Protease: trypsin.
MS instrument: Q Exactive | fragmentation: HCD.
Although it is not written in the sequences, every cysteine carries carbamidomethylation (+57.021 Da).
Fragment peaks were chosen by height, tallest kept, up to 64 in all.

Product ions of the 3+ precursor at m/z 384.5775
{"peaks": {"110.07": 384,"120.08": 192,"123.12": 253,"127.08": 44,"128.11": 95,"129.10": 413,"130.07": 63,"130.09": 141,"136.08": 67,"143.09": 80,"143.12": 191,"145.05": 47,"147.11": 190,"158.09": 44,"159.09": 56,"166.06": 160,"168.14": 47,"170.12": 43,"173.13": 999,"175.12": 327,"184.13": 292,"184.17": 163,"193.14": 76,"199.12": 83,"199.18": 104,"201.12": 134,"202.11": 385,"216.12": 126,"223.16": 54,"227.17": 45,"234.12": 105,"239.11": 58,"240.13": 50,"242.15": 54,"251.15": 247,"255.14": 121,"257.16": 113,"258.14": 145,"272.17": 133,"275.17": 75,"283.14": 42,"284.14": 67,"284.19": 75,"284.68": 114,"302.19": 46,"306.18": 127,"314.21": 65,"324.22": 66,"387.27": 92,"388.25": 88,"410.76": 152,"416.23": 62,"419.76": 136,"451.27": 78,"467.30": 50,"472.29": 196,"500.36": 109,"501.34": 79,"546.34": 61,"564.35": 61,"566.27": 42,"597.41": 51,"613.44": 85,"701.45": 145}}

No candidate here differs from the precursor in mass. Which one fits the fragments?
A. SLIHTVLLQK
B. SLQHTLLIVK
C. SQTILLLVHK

A - SLIHTVLLQK.

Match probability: 99%
Ions assigned: y1 (147.11), y2 (275.17), y3 (388.25), y4 (501.34), y6 (701.45), y7^2 (419.76), b2 (201.12), b3 (314.21), b4 (451.27), y1-H2O (129.10), y1-NH3 (130.09), y2-H2O (257.16), y2-NH3 (258.14), y7-H2O^2 (410.76), y8-H2O^2 (467.30), a2 (173.13), Imm-H (110.07)